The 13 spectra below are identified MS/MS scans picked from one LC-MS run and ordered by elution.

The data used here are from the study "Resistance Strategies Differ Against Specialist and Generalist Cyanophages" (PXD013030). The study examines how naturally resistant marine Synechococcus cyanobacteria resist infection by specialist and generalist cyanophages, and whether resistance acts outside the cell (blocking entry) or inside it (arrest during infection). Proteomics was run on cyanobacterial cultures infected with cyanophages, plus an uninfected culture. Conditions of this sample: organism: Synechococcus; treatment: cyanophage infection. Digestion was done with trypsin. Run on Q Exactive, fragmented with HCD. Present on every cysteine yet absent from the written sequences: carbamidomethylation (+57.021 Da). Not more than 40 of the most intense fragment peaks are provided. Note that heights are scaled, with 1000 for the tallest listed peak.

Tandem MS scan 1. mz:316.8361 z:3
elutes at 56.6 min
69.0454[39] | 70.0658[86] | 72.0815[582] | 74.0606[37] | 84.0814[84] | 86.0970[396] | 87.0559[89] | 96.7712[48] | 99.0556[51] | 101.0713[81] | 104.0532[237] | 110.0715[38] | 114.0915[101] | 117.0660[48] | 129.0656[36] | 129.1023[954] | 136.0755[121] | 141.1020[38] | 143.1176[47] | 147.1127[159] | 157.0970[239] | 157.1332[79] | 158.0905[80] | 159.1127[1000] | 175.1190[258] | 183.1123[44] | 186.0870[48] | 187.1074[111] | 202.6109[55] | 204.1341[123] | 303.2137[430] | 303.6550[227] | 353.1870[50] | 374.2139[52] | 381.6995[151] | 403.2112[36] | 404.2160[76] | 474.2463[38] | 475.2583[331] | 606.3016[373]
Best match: SVGVMGDKR (0.99)
Mods: none | Elemental formula: C38H69N13O13S | Precursor error: +0.7 ppm | Measured neutral mass: 947.486 Da
Matched peaks:
imm V: 72.0815
imm K-NH3: 84.0814
imm M: 104.0532
internal VG-CO: 129.1023
internal VG: 157.0970
y1-NH3: 158.0905
a2: 159.1127
y1: 175.1190
b2: 187.1074
y2: 303.2137
y5²⁺: 303.6550
y6²⁺: 353.1870
y7²⁺: 381.6995
y4: 475.2583
y5: 606.3016

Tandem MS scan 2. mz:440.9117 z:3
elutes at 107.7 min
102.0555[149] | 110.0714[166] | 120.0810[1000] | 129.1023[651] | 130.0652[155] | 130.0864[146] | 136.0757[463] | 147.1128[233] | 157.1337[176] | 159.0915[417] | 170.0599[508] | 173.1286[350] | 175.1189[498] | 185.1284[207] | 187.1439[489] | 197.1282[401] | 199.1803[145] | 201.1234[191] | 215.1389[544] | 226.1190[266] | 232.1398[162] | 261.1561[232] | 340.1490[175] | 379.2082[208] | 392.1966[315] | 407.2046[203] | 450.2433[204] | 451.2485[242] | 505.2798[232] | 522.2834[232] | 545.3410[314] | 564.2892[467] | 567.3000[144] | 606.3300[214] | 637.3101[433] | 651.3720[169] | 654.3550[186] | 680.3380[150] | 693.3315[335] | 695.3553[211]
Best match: KITVDSATLMNK (0.90)
Mods: none | Elemental formula: C56H101N15O19S | Precursor error: +1.0 ppm | Measured neutral mass: 1319.713 Da
Matched peaks:
y1-H2O: 129.1023
y1-NH3: 130.0864
y1: 147.1128
y2: 261.1561
y3: 392.1966
y4: 505.2798
y5: 606.3300

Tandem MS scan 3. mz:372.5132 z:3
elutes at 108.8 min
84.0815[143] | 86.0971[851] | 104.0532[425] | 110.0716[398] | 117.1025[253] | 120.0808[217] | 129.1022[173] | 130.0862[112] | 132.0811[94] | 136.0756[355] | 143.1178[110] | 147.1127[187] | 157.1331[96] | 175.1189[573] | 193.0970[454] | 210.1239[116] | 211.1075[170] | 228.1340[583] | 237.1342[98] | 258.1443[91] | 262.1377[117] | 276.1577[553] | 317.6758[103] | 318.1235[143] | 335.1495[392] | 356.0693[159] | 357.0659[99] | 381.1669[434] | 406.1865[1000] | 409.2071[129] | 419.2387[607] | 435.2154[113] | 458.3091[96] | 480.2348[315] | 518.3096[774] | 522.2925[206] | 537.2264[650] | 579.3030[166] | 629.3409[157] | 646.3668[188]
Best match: GWHVVMACR (0.99)
Mods: only the fixed ones | Elemental formula: C48H74N16O11S2 | Precursor error: +1.2 ppm | Measured neutral mass: 1114.518 Da
Matched peaks:
imm M: 104.0532
imm H: 110.0716
y1: 175.1189
y2-NH3: 318.1235
y2: 335.1495
b3: 381.1669
y3: 406.1865
b4: 480.2348
y4: 537.2264
b5: 579.3030

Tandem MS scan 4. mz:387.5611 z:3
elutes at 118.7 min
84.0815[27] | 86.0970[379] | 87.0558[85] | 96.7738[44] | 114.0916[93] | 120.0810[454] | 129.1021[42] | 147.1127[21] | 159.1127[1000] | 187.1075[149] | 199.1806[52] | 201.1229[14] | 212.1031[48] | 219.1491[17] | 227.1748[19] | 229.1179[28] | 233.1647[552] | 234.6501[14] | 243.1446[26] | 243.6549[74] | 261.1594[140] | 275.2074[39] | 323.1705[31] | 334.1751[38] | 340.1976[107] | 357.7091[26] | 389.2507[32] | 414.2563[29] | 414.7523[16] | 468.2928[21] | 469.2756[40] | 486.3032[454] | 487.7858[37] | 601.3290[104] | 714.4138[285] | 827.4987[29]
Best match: SVFIIDPNKK (0.99)
Mods: none | Elemental formula: C54H89N13O15 | Precursor error: +1.2 ppm | Measured neutral mass: 1159.661 Da
Matched peaks:
imm K-NH3: 84.0815
imm L/I: 86.0970
imm N: 87.0558
imm F: 120.0810
y1-H2O: 129.1021
y1: 147.1127
a2: 159.1127
b2: 187.1075
internal II-CO: 199.1806
internal ID-CO: 201.1229
internal PN: 212.1031
internal II: 227.1748
internal ID: 229.1179
internal FI-CO: 233.1647
internal NK: 243.1446
y4²⁺: 243.6549
internal FI: 261.1594
y2: 275.2074
b3: 334.1751
internal PNK: 340.1976
y6²⁺: 357.7091
y3: 389.2507
y7²⁺: 414.2563
y4-H2O: 468.2928
y4-NH3: 469.2756
y4: 486.3032
y8²⁺: 487.7858
y5: 601.3290
y6: 714.4138
y7: 827.4987

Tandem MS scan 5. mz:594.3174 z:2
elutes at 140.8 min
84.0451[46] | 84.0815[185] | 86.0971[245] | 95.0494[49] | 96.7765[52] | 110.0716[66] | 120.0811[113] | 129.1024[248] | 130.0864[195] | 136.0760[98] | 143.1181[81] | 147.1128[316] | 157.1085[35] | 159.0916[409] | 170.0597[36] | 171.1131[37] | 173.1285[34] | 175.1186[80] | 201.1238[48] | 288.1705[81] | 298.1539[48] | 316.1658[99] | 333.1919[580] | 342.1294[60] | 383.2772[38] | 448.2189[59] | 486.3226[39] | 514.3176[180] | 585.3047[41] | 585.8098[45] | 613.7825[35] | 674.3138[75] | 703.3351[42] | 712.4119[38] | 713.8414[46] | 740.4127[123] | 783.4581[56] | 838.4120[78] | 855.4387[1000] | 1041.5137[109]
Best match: RLLMPEDWK (0.99)
Mods: none | Elemental formula: C54H86N14O14S | Precursor error: +2.8 ppm | Measured neutral mass: 1186.620 Da
Matched peaks:
imm E-H2O: 84.0451
imm K-NH3: 84.0815
imm L/I: 86.0971
y1-H2O: 129.1024
y1-NH3: 130.0864
y1: 147.1128
imm W: 159.0916
y2-NH3: 316.1658
y2: 333.1919
internal PED: 342.1294
b3: 383.2772
y3: 448.2189
a4: 486.3226
b4: 514.3176
p-H2O²⁺: 585.3047
p-H2O²⁺ iso1: 585.8098
y5: 674.3138
b6: 740.4127
b7-NH3: 838.4120
b7: 855.4387
b8: 1041.5137

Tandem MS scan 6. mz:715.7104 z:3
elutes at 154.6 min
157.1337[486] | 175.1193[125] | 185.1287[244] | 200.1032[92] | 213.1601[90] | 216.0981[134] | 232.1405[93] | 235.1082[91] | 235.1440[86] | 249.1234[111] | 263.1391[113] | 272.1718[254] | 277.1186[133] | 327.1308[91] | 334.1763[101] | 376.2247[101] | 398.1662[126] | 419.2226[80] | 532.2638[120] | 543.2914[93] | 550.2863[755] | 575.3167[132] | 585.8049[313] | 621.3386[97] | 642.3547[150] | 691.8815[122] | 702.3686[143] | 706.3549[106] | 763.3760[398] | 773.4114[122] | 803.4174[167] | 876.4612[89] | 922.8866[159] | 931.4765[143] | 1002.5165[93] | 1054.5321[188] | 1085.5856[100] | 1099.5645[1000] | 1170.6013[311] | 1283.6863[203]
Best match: AIENTAYVLAPAQTGLHYGR (0.99)
Mods: none | Elemental formula: C96H149N27O29 | Precursor error: +3.7 ppm | Measured neutral mass: 2144.109 Da
Matched peaks:
a2: 157.1337
y1: 175.1193
b2: 185.1287
internal AQ: 200.1032
internal VL: 213.1601
internal NT: 216.0981
y2: 232.1405
internal AY: 235.1082
internal YV-CO: 235.1440
internal YV: 263.1391
internal AYV: 334.1763
internal YVL: 376.2247
y4: 532.2638
y10²⁺: 550.2863
y11²⁺: 585.8049
y13²⁺: 691.8815
y6: 702.3686
y14²⁺: 773.4114
y7: 803.4174
y8: 931.4765
y9: 1002.5165
y10: 1099.5645
y11: 1170.6013
y12: 1283.6863

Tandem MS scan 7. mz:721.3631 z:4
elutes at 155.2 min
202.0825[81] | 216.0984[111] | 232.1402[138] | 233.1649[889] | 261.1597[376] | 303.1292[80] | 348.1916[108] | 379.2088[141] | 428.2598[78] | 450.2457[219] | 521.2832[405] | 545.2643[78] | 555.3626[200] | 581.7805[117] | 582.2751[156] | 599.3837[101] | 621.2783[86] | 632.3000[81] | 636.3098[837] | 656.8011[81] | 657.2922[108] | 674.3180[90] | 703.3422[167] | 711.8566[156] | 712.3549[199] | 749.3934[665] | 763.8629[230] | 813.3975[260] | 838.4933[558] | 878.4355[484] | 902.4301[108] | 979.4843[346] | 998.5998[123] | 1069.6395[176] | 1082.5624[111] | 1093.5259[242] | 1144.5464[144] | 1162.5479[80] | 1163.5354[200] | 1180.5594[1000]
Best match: TNTKIDIEDGGIVTIASHDGAAAEEAQR (0.90)
Mods: none | Elemental formula: C119H196N36O47 | Precursor error: +6.2 ppm | Measured neutral mass: 2881.423 Da
Matched peaks:
b2: 216.0984
y12²⁺: 621.2783
y5: 632.3000
y13²⁺: 656.8011
y6: 703.3422
y15²⁺: 763.8629
y16²⁺: 813.3975
y9: 902.4301
b11: 1144.5464

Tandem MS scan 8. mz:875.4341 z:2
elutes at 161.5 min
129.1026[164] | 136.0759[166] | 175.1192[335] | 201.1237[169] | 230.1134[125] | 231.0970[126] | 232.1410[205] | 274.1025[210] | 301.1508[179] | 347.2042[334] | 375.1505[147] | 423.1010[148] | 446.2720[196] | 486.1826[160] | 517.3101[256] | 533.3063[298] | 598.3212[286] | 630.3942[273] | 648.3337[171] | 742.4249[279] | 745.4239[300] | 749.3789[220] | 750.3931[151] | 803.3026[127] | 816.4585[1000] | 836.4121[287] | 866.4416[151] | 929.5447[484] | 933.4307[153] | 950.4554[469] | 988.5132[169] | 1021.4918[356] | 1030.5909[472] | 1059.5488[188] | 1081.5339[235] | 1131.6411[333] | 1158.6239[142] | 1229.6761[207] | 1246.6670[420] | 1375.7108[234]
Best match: SGETEDTTIADLAVATR (0.99)
Mods: none | Elemental formula: C71H120N20O31 | Precursor error: +6.2 ppm | Measured neutral mass: 1748.854 Da
Matched peaks:
y1: 175.1192
internal ET: 231.0970
b3: 274.1025
y3: 347.2042
b4: 375.1505
y4: 446.2720
b5-H2O: 486.1826
y5: 517.3101
y6: 630.3942
y7: 745.4239
b8-H2O: 803.3026
y8: 816.4585
y9: 929.5447
y10: 1030.5909
y11: 1131.6411
y12: 1246.6670
y13: 1375.7108

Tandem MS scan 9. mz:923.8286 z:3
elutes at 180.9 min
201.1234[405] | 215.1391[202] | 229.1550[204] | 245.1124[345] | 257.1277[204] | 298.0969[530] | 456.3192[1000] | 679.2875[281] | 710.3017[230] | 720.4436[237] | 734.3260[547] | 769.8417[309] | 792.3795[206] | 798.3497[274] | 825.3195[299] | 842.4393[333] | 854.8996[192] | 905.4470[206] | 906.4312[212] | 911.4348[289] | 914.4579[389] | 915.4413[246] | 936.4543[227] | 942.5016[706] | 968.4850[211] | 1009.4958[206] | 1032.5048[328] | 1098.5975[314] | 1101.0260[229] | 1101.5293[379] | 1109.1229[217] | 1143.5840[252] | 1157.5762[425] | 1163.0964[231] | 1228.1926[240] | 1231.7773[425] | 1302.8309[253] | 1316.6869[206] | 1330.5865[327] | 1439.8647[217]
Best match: HCQQGVDYQTIHAGLLIEHLPLVK (0.99)
Mods: only the fixed ones | Elemental formula: C124H197N35O35S | Precursor error: +7.5 ppm | Measured neutral mass: 2768.464 Da
Matched peaks:
internal TI: 215.1391
y2-NH3: 229.1550
b2: 298.0969
y4: 456.3192
b6: 710.3017
y13²⁺: 720.4436
b12²⁺: 734.3260
b13²⁺: 769.8417
b14²⁺: 798.3497
b7: 825.3195
b15²⁺: 854.8996
b16²⁺: 911.4348
b18²⁺: 1032.5048
b19²⁺: 1101.0260
b19²⁺ iso1: 1101.5293
b20²⁺: 1157.5762
y22-NH3²⁺: 1228.1926
y11: 1231.7773
y12: 1302.8309
y23²⁺: 1316.6869
b11: 1330.5865
y13: 1439.8647

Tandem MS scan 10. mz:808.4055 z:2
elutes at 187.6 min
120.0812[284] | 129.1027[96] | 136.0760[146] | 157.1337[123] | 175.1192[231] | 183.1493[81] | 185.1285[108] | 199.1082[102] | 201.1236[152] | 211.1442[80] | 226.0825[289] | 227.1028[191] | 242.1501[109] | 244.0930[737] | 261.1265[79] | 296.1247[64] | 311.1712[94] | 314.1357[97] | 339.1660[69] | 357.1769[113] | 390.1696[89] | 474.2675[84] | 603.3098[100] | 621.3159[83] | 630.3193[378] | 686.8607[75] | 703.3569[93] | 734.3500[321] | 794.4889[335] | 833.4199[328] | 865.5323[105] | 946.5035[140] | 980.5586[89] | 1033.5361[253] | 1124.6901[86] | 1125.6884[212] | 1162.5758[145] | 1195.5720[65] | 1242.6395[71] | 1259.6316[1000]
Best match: ENLPESLVMEEVAR (0.99)
Mods: none | Elemental formula: C68H114N18O25S | Precursor error: +2.6 ppm | Measured neutral mass: 1614.796 Da
Matched peaks:
y1: 175.1192
internal LP-CO: 183.1493
internal PE-CO: 199.1082
internal SL: 201.1236
internal LP: 211.1442
b2-H2O: 226.0825
internal PE: 227.1028
b2: 244.0930
internal PES-H2O: 296.1247
internal PES: 314.1357
b3-H2O: 339.1660
b3: 357.1769
y4: 474.2675
y5: 603.3098
y11-H2O²⁺: 621.3159
y11²⁺: 630.3193
y12²⁺: 686.8607
y6: 734.3500
y7: 833.4199
y8: 946.5035
y9: 1033.5361
y10: 1162.5758
y11: 1259.6316

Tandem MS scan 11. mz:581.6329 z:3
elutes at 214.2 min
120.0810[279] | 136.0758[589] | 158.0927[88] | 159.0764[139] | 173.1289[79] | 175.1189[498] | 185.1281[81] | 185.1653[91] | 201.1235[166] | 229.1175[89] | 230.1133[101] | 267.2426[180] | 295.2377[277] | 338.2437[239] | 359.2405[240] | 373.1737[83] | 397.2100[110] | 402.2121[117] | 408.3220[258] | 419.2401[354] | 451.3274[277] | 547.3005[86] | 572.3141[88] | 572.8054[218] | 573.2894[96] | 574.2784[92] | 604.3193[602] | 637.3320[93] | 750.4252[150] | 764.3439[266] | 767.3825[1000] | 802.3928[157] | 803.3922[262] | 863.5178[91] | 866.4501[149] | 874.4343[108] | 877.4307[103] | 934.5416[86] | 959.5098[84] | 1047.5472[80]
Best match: LSGDLYDLVYGQPFR (0.99)
Mods: none | Elemental formula: C81H119N19O24 | Precursor error: +5.3 ppm | Measured neutral mass: 1741.877 Da
Matched peaks:
imm F: 120.0810
imm Y: 136.0758
y1-NH3: 158.0927
a2: 173.1289
y1: 175.1189
b2: 201.1235
internal DL: 229.1175
b4: 373.1737
y3-NH3: 402.2121
y3: 419.2401
y4: 547.3005
y5: 604.3193
b7: 764.3439
y6: 767.3825
y7: 866.4501
b8: 877.4307

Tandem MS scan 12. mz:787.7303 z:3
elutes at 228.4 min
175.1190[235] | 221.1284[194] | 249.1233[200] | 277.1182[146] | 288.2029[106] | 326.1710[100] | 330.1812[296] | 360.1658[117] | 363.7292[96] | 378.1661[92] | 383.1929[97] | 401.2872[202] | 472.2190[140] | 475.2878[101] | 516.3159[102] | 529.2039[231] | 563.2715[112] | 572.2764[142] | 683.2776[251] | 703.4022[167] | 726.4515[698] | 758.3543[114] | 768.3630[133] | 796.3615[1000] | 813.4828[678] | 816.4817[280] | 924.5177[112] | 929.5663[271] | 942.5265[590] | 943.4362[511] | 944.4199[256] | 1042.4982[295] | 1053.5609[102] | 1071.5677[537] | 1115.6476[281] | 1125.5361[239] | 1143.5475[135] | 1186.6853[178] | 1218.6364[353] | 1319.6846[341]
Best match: HFDEPGIFVTFEESPLDILR (0.99)
Mods: none | Elemental formula: C110H161N25O33 | Precursor error: +0.1 ppm | Measured neutral mass: 2360.169 Da
Matched peaks:
y1: 175.1190
internal TF-CO: 221.1284
internal TF: 249.1233
internal FE: 277.1182
y2: 288.2029
internal PLD: 326.1710
y6²⁺: 363.7292
internal TFE: 378.1661
y3: 401.2872
b8²⁺: 472.2190
y4: 516.3159
b4: 529.2039
b10-H2O²⁺: 563.2715
b10²⁺: 572.2764
b6: 683.2776
y6: 726.4515
a7: 768.3630
b7: 796.3615
y7: 813.4828
y8-H2O: 924.5177
y8: 942.5265
b8: 943.4362
b9: 1042.4982
y9-H2O: 1053.5609
y9: 1071.5677
b10-H2O: 1125.5361
b10: 1143.5475
y10: 1218.6364
y11: 1319.6846

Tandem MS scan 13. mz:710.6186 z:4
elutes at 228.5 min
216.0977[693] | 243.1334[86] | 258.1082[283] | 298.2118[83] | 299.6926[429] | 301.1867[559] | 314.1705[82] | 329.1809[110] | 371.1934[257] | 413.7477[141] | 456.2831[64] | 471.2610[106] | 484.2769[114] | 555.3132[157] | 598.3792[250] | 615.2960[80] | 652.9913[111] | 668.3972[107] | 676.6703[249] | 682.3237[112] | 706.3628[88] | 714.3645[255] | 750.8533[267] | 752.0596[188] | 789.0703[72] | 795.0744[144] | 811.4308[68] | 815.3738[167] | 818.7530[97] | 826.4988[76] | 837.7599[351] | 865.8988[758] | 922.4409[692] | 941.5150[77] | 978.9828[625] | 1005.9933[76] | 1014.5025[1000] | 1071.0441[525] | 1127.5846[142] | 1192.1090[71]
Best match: TGGIGAELIALITEHCFDDLDARPVR (0.99)
Mods: only the fixed ones | Elemental formula: C123H199N35O40S | Precursor error: +4.2 ppm | Measured neutral mass: 2838.445 Da
Matched peaks:
b3: 216.0977
internal EL: 243.1334
internal GAE: 258.1082
internal LIA: 298.2118
y5²⁺: 299.6926
a4: 301.1867
internal AEL: 314.1705
b4: 329.1809
internal IGAE: 371.1934
y7²⁺: 413.7477
y8²⁺: 471.2610
y5: 598.3792
y15³⁺: 615.2960
y16³⁺: 652.9913
y17³⁺: 676.6703
y11²⁺: 682.3237
p-NH3⁴⁺: 706.3628
y18³⁺: 714.3645
y12²⁺: 750.8533
y19³⁺: 752.0596
y20³⁺: 795.0744
y13²⁺: 815.3738
y21³⁺: 818.7530
y22³⁺: 837.7599
y14²⁺: 865.8988
y15²⁺: 922.4409
y8: 941.5150
y16²⁺: 978.9828
y17-NH3²⁺: 1005.9933
y17²⁺: 1014.5025
y18²⁺: 1071.0441
y19²⁺: 1127.5846
y20²⁺: 1192.1090